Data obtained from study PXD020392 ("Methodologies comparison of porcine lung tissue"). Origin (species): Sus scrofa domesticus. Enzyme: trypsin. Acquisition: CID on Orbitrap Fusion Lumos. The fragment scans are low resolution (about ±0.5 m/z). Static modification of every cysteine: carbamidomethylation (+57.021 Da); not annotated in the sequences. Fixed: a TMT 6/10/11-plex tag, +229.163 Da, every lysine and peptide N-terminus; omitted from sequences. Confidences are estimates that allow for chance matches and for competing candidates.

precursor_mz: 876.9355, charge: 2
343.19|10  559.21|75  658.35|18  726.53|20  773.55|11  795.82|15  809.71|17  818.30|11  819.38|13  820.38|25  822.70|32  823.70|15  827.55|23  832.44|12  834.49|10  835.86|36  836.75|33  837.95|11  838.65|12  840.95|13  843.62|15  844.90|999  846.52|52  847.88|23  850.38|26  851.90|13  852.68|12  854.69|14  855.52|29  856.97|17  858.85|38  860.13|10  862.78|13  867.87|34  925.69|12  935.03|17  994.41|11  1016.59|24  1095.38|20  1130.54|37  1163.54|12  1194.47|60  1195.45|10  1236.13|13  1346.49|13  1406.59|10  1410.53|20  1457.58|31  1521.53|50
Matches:
#1 ITDVTSGLM(+15.99)GGEDGR	99%
Calculated mass: 1751.8563 Da | Matched intensity: 18% | Cleavages seen: 7 of 14 | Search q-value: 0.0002 | Stretches of unproven order: T2-D3, T5-S6, M9-D13, G14-R15
Explained peaks: {"y8": 850.38, "y11": 1095.38, "y12": 1194.47, "y14": 1410.53, "b3": 559.21, "b6": 846.52, "b8": 1016.59, "b13": 1521.53, "precursor-H2O++": 867.87, "y12 isotope": 1195.45}